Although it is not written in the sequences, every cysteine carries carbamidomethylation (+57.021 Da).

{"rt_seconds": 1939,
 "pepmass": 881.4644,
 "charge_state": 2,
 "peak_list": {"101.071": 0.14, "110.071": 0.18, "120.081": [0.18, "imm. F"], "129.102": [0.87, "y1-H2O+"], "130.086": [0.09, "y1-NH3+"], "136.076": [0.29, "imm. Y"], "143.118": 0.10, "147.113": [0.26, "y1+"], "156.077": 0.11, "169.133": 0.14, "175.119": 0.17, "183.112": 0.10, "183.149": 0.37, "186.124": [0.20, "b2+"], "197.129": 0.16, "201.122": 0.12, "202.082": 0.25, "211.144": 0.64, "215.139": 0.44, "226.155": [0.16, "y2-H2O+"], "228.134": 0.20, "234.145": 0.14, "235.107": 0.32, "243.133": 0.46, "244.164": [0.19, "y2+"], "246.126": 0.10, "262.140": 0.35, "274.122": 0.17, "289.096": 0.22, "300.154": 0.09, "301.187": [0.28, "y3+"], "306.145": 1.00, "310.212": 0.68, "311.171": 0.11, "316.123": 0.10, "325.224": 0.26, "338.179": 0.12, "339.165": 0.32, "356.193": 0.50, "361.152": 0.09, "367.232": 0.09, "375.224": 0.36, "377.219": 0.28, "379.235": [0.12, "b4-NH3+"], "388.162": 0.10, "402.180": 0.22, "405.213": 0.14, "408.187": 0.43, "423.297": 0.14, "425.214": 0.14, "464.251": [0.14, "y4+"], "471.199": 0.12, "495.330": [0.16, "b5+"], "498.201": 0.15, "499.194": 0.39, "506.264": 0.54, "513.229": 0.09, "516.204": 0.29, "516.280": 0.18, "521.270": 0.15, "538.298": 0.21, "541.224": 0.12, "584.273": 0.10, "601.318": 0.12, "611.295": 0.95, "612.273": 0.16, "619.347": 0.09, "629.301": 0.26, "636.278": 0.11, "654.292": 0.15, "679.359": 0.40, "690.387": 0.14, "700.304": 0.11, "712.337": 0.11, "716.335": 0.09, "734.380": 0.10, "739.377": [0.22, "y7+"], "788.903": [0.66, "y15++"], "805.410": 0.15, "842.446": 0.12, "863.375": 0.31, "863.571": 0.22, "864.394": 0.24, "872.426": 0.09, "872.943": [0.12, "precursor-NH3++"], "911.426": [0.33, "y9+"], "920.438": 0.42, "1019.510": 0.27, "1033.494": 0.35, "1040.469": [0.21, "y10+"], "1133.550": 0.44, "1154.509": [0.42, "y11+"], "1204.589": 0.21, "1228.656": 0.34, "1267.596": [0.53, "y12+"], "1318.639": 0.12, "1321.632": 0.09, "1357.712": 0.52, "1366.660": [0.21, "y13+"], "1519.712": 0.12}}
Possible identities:
- GKPLVLNEGDGAFYGPK (0.99)
Chemical formula: C81H124N20O24 | Backbone bonds with an ion: 11 of 16 | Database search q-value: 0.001 | Termini: one end was not made by the enzyme | Residues whose order the peaks leave open: G1-K2, P3-L4, G9-D10, G11-F13

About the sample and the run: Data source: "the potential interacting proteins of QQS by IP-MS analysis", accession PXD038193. Sample source (organism): Arabidopsis thaliana. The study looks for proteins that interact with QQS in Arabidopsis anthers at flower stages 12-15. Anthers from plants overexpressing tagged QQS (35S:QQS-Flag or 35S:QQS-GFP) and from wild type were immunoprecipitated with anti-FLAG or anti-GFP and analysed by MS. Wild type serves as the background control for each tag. Conditions of this sample: material: anthers; time: flower stage 12-15; genotype: QQS overexpression (35S:QQS-Flag); extract: anti-FLAG immunoprecipitation. The protein sample was treated with trypsin for digestion. Mass spectrometer: LTQ. Fragmentation method: HCD.